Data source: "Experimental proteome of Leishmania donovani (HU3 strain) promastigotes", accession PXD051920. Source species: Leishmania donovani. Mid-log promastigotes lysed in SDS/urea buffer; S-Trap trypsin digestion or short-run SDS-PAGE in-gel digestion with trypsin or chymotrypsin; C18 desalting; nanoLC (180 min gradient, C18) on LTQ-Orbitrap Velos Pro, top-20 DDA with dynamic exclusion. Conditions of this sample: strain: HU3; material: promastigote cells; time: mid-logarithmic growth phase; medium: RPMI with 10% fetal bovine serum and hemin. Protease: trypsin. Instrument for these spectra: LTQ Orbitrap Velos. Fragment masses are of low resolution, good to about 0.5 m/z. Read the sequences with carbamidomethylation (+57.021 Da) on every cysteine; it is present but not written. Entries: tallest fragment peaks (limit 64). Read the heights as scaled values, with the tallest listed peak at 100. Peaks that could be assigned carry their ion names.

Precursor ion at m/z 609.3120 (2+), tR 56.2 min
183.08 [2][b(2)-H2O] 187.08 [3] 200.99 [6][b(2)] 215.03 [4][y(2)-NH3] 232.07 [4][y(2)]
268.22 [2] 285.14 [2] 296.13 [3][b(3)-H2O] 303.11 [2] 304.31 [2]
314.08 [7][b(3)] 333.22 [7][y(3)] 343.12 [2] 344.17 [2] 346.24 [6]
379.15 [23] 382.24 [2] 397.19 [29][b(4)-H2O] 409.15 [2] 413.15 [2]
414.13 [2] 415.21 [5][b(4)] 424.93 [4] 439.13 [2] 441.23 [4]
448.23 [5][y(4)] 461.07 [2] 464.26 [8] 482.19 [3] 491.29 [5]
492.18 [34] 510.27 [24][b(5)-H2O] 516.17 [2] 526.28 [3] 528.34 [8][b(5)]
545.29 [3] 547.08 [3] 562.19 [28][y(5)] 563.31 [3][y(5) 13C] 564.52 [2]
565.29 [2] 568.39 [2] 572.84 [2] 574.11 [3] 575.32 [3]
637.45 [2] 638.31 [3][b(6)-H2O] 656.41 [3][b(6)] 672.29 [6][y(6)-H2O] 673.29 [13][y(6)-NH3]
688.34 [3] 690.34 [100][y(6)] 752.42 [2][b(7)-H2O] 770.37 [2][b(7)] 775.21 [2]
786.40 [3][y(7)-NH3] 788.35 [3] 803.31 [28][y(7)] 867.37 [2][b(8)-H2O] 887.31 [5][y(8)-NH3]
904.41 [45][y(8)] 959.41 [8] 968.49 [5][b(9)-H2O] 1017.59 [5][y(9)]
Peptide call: EAITIQNDTGR
Reliability: very strong, 99%
Mods: none; Chemical formula: C49H84N16O20; Bonds covered: 8 of 10; Protein: Heat shock 70 kDa protein (CGC20_5105, A0A3S7WZX1); Location: 500-510; Protein's organism: Leishmania donovani; Measured neutral mass: 1216.609 Da